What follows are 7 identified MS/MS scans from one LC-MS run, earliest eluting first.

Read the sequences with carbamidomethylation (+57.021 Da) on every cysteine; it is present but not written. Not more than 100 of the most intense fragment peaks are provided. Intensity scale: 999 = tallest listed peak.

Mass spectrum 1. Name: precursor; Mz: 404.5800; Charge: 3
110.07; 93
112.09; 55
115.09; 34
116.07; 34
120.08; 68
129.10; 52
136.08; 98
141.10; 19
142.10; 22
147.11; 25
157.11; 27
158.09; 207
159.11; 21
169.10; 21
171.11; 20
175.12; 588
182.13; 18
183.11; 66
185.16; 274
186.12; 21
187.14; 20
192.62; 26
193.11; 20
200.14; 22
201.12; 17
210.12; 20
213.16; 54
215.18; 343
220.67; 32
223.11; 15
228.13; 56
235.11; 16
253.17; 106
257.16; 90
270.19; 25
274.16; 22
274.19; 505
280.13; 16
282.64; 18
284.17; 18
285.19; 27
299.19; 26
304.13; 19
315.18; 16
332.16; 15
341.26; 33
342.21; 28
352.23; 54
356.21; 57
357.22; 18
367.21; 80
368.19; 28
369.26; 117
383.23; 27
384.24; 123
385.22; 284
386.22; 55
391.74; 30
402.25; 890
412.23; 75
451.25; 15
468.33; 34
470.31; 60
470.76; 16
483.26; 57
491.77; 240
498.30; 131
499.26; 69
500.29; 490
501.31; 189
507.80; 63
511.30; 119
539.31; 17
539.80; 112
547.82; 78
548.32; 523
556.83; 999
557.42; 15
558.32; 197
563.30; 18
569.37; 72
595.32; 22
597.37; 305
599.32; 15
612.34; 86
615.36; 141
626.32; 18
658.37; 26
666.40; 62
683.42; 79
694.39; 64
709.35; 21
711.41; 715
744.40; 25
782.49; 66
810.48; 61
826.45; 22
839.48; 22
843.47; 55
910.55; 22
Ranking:
  VLRVENVQVR - very strong
Explained intensity: 74%; Neutral mass: 1210.718 Da; Order taken from the database: none
Fragment matches:
Imm-R-NH3: 112.09
y1-H2O: 157.11
y1-NH3: 158.09
y1: 175.12
a2: 185.16
y3-NH3 2+: 193.11
internal VQ-CO: 200.14
b2: 213.16
internal VQ: 228.13
y2-NH3: 257.16
internal LR: 270.19
y2: 274.19
b5 2+: 299.19
a3: 341.26
b3-NH3: 352.23
b6 2+: 356.21
b3: 369.26
y3-H2O: 384.24
y3-NH3: 385.22
y3: 402.25
b4: 468.33
y8-NH3 2+: 491.77
internal LRVE: 498.30
internal RVEN: 499.26
y8 2+: 500.29
y4: 501.31
y9-H2O 2+: 547.82
y9-NH3 2+: 548.32
y9 2+: 556.83
a5: 569.37
b5: 597.37
y5: 615.36
a6: 683.42
b6-NH3: 694.39
b6: 711.41
y6: 744.40
a7: 782.49
b7: 810.48
y7: 843.47

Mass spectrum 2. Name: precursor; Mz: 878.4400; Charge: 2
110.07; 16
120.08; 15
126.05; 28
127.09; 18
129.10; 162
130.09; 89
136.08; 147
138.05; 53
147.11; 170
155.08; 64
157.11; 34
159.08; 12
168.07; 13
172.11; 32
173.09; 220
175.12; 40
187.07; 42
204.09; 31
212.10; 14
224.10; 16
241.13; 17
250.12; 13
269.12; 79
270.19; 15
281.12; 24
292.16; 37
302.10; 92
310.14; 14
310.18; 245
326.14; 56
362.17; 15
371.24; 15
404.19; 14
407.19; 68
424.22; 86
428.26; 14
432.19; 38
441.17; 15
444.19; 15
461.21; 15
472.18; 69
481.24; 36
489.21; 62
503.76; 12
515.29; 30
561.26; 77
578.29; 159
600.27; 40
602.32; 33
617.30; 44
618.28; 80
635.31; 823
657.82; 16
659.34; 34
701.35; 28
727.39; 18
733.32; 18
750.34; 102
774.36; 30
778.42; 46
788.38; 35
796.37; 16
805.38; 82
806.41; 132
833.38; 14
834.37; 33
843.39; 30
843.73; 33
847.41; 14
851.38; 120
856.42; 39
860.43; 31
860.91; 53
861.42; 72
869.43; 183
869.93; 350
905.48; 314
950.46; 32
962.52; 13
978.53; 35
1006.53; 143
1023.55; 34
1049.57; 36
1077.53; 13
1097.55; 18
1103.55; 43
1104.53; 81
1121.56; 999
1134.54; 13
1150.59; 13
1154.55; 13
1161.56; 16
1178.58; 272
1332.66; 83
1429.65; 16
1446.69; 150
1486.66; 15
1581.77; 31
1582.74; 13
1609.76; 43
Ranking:
  RLTGSSGFVTDGPGNYK - very strong
Explained intensity: 80%; Neutral mass: 1754.865 Da; Order taken from the database: R1-L2
Fragment matches:
Imm-F: 120.08
internal GP-CO: 127.09
y1-H2O: 129.10
y1-NH3: 130.09
Imm-Y: 136.08
y1: 147.11
internal GP: 155.08
internal TG: 159.08
internal GPG: 212.10
internal PGN: 269.12
b2: 270.19
y2-H2O: 292.16
y2: 310.18
internal GPGN: 326.14
b3: 371.24
y3-NH3: 407.19
y3: 424.22
b4: 428.26
internal PGNY: 432.19
y4: 481.24
b10 2+: 503.76
b5: 515.29
y5-NH3: 561.26
y5: 578.29
b6: 602.32
y6-NH3: 618.28
y6: 635.31
b14-H2O 2+: 657.82
b7: 659.34
y7-NH3: 733.32
y7: 750.34
a8: 778.42
b16-H2O 2+: 796.37
b16 2+: 805.38
b8: 806.41
y8-H2O: 833.38
y8: 851.38
precursor-H2O 2+: 869.43
precursor-NH3 2+: 869.93
b9: 905.48
y9: 950.46
a10: 978.53
b10: 1006.53
b11-H2O: 1103.55
b11-NH3: 1104.53
b11: 1121.56
a12: 1150.59
y11: 1154.55
b12-NH3: 1161.56
b12: 1178.58
b14: 1332.66
b15-NH3: 1429.65
b15: 1446.69
y15: 1486.66
y16-H2O: 1581.77
y16-NH3: 1582.74
b16: 1609.76

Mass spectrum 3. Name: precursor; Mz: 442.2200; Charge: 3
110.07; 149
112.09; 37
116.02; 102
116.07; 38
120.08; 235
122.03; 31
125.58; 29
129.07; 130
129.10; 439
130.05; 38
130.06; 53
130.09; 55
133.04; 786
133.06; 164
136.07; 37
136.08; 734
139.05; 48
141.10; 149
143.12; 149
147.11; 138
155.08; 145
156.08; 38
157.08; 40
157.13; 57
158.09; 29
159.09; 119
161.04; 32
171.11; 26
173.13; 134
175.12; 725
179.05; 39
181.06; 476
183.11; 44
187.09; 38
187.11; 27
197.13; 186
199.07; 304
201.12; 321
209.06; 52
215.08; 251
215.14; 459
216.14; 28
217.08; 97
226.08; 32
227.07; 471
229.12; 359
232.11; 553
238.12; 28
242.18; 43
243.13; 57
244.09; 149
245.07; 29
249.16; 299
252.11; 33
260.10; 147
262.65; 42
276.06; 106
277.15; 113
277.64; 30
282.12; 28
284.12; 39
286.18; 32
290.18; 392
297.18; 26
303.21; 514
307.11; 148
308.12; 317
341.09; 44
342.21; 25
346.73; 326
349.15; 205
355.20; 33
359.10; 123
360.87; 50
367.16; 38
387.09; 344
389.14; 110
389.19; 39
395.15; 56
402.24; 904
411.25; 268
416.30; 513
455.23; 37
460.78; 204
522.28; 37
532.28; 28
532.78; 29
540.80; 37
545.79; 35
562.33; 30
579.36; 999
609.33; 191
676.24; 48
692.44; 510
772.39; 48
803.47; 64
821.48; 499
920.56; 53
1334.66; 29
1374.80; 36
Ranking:
  EDCVEIYIKR - strong
Explained intensity: 66%; Neutral mass: 1323.638 Da; Order taken from the database: E1-D2
Fragment matches:
Imm-R-NH3: 112.09
Imm-C(cam): 133.04
Imm-Y: 136.08
y1-NH3: 158.09
y1: 175.12
internal VE-CO: 201.12
internal EI-CO: 215.14
a2: 217.08
b2-H2O: 227.07
internal VE: 229.12
internal CV-CO: 232.11
internal IK: 242.18
internal EI: 243.13
b2: 245.07
internal IY-CO: 249.16
internal CV: 260.10
internal DC: 276.06
internal IY: 277.15
y2-NH3: 286.18
y4 2+: 290.18
y2: 303.21
y5 2+: 346.73
y8 3+: 360.87
b3-H2O: 387.09
internal CVE: 389.14
y6-H2O 2+: 402.24
y6 2+: 411.25
y3: 416.30
y7 2+: 460.78
y8-NH3 2+: 532.28
y8-NH3 2+ iso1: 532.78
y8 2+: 540.80
y4-NH3: 562.33
y4: 579.36
y5: 692.44
y6-H2O: 803.47
y6: 821.48
y7: 920.56

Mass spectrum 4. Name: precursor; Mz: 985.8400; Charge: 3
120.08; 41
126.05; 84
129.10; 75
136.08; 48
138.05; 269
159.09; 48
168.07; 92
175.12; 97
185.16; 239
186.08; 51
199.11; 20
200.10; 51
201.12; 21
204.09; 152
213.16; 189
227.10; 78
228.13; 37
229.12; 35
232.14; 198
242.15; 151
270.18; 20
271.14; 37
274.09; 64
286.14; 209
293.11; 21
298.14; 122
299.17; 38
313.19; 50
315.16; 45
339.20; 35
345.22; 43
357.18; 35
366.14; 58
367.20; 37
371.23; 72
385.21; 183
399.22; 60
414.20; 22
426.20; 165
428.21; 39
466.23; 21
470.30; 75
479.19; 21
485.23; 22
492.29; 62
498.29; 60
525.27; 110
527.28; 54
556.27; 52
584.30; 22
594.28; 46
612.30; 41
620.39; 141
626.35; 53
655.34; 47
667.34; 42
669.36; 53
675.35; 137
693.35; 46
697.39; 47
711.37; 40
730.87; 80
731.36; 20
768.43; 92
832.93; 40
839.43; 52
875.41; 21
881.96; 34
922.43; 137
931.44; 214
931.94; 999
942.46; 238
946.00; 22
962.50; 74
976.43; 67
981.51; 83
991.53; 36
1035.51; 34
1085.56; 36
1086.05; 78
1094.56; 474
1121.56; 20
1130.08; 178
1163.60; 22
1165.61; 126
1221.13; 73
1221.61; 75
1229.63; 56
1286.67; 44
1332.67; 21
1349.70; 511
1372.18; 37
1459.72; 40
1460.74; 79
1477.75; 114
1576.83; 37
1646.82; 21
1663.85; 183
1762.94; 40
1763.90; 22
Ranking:
  VLGDLQAAPEAQVSVQPNFQQDKFLGR - strong
Explained intensity: 58%; Neutral mass: 2954.498 Da; Order taken from the database: V1-L2, P9-E10, P17-F19, Q20-D22
Fragment matches:
Imm-F: 120.08
y1: 175.12
a2: 185.16
internal PE-CO: 199.11
internal QA: 200.10
internal DL-CO: 201.12
b2: 213.16
internal PE: 227.10
internal QV: 228.13
internal DL: 229.12
y2: 232.14
internal LQ: 242.15
b3: 270.18
internal QAA: 271.14
internal LGD: 286.14
internal APE: 298.14
internal AQV: 299.17
internal LQA: 313.19
internal QVS: 315.16
y3: 345.22
internal DLQ: 357.18
b4-H2O: 367.20
b4: 385.21
internal LGDL: 399.22
internal GDLQ: 414.20
internal PEAQ: 426.20
internal DLQA: 428.21
a5: 470.30
y4: 492.29
b5: 498.29
internal PEAQV: 525.27
internal PEAQVS: 612.30
y5: 620.39
b6: 626.35
y11 2+: 675.35
b7: 697.39
y12-NH3 2+: 730.87
b8: 768.43
y15 2+: 881.96
y16 2+: 946.00
y17 2+: 981.51
y8: 991.53
y19-H2O 2+: 1085.56
y19-NH3 2+: 1086.05
y19 2+: 1094.56
y20 2+: 1130.08
y21 2+: 1165.61
y22 2+: 1229.63
y11-NH3: 1332.67
y11: 1349.70
y25 2+: 1372.18
y12-NH3: 1460.74
y12: 1477.75
y13: 1576.83
y14-NH3: 1646.82
y14: 1663.85

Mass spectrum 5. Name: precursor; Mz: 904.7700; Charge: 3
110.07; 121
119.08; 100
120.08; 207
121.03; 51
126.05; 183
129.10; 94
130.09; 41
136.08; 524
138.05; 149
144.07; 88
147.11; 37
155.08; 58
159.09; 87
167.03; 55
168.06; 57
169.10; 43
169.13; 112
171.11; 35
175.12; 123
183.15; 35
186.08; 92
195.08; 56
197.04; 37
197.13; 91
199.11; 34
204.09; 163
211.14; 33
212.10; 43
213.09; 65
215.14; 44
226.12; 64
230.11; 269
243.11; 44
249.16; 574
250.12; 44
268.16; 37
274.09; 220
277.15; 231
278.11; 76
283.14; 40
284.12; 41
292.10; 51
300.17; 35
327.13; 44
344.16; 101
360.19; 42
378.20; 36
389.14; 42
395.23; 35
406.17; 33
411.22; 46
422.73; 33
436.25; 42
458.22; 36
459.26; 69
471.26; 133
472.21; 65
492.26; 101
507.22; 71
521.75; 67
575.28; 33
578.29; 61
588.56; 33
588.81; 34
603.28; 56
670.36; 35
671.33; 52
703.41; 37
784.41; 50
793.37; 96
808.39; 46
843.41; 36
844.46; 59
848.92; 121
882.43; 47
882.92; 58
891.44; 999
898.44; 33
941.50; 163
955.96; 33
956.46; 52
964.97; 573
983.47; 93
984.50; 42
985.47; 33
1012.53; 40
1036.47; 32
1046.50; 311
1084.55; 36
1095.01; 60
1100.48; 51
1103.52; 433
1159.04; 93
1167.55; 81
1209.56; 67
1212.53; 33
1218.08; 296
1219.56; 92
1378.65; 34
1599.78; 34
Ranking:
  YITQNYFPVGTVVEYECRPGYR with an M+1 precursor - strong
Explained intensity: 61%; Neutral mass: 2711.288 Da (M+1 peak); Order taken from the database: Y1-I2, P8-V9, G10-E14, Y15-E16, C17-R18, G20-Y21
Fragment matches:
Imm-F: 120.08
Imm-Y: 136.08
internal PG: 155.08
internal PV-CO: 169.13
y1: 175.12
internal PV: 197.13
internal TQ-H2O: 212.10
internal IT: 215.14
internal TQ: 230.11
internal QN: 243.11
a2: 249.16
internal NY-CO: 250.12
b2: 277.15
internal NY: 278.11
internal TQN: 344.16
b3-H2O: 360.19
b3: 378.20
internal QNY: 406.17
y4: 492.26
internal TQNY: 507.22
b5-NH3: 603.28
y13 2+: 793.37
y6: 808.39
y15-H2O 2+: 882.43
y15-NH3 2+: 882.92
y15 2+: 891.44
y16-H2O 2+: 955.96
y16-NH3 2+: 956.46
y16 2+: 964.97
y17 2+: 1046.50
y18-NH3 2+: 1095.01
y8: 1100.48
y18 2+: 1103.52
b19 2+: 1159.04
y19 2+: 1167.55
y20-NH3 2+: 1209.56
y20 2+: 1218.08

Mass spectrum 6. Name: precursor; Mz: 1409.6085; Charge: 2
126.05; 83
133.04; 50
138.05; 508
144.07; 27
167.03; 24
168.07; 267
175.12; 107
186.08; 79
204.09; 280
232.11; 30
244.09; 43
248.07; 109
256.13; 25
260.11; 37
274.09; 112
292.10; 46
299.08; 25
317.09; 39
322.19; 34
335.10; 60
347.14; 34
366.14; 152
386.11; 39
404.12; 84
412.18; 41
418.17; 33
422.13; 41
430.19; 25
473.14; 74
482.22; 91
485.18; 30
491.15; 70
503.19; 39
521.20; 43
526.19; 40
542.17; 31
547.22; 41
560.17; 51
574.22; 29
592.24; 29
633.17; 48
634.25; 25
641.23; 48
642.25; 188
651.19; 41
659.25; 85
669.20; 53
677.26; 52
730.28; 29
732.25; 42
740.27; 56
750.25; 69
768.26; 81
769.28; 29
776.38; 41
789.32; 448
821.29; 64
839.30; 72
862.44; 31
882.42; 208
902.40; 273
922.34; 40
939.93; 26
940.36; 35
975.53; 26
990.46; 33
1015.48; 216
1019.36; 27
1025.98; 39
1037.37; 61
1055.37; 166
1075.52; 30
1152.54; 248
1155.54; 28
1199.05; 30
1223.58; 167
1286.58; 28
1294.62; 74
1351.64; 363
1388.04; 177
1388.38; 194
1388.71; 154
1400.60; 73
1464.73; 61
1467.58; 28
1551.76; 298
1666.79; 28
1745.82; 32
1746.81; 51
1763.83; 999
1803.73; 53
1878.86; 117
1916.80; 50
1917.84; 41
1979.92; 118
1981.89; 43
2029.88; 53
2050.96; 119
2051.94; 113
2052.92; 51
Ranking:
  SCSSSCVATDPDSIGAAHLIFCCFR - very strong
Explained intensity: 63%; Neutral mass: 2817.202 Da; Order taken from the database: S1-C2, S5-C6
Fragment matches:
Imm-C(cam): 133.04
y1: 175.12
internal CV-CO: 232.11
b2: 248.07
internal CV: 260.11
b3-H2O: 317.09
y2: 322.19
b3: 335.10
internal SCV: 347.14
b4-H2O: 404.12
internal SCVA: 418.17
b4: 422.13
y3: 482.22
b5-H2O: 491.15
y4: 642.25
b6-H2O: 651.19
b6: 669.20
a7: 740.27
b7-H2O: 750.25
b7: 768.26
y13 2+: 776.38
y5: 789.32
b8-H2O: 821.29
b8: 839.30
y15 2+: 882.42
y6: 902.40
b9-H2O: 922.34
y16 2+: 939.93
y17 2+: 990.46
y7: 1015.48
y18 2+: 1025.98
b10-H2O: 1037.37
b10: 1055.37
y19 2+: 1075.52
y8: 1152.54
y21 2+: 1199.05
y9: 1223.58
y10: 1294.62
y11: 1351.64
precursor-H2O 2+: 1400.60
y12: 1464.73
b14: 1467.58
y13: 1551.76
y14: 1666.79
y15-H2O: 1745.82
y15-NH3: 1746.81
y15: 1763.83
b18: 1803.73
y16: 1878.86
b19: 1916.80
y17: 1979.92
b20: 2029.88
y18: 2050.96

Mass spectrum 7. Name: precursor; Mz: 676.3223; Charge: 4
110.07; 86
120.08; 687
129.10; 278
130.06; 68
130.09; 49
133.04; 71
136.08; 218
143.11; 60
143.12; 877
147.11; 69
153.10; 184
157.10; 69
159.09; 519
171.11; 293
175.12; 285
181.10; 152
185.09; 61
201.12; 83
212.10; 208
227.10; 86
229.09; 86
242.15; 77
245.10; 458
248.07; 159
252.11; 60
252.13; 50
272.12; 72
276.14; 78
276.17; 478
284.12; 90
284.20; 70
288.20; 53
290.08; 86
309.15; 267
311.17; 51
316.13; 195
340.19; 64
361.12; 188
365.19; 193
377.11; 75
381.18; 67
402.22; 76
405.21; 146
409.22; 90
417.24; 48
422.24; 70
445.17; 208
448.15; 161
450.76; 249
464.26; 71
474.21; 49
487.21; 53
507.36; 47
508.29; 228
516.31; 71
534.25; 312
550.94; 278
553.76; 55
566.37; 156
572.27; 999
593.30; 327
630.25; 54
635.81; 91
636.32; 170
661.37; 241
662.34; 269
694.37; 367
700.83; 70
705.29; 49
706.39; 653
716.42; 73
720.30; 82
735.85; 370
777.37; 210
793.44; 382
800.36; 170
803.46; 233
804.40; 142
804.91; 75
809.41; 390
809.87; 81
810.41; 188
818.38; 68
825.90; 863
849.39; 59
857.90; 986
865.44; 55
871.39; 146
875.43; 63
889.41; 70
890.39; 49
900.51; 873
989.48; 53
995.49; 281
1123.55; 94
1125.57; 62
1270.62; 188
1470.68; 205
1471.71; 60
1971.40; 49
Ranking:
  GILSCEASAVPM[Oxidation]AEFQWFKEETR - very strong
Explained intensity: 56%; Neutral mass: 2701.260 Da; Order taken from the database: G1-I2, S4-S8, P11-M12, A13-E14
Fragment matches:
Imm-F: 120.08
Imm-C(cam): 133.04
a2: 143.12
b2-H2O: 153.10
Imm-W: 159.09
b2: 171.11
y1: 175.12
internal LS: 201.12
internal PM[Oxidation]: 245.10
internal SC: 248.07
internal FQ: 276.14
y2: 276.17
b3: 284.20
internal CE: 290.08
internal PM[Oxidation]A: 316.13
internal CEA: 361.12
internal SCE: 377.11
y3: 405.21
internal PM[Oxidation]AE: 445.17
internal SCEA: 448.15
y4: 534.25
y8-NH3 2+: 553.76
y13 3+: 572.27
y9 2+: 635.81
y5: 662.34
internal PM[Oxidation]AEFQ: 720.30
y11 2+: 735.85
b8-H2O: 800.36
y6: 809.41
b8: 818.38
y13-CH4SO 2+: 825.90
y13-NH3 2+: 849.39
y13 2+: 857.90
b9-H2O: 871.39
b9: 889.41
y7: 995.49
y8: 1123.55
y9: 1270.62
y11: 1470.68

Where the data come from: In terms of species, the sample is from Homo sapiens. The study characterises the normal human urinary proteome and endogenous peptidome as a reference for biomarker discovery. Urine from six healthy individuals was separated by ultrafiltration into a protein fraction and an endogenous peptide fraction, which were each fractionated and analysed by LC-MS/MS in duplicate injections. Sample conditions: material: urine; clinical group: healthy; extract: protein fraction (ultrafiltration retentate, digested); fraction: fraction 6; method: LC-MS/MS, Q Exactive. For these spectra the fragmentation method was HCD.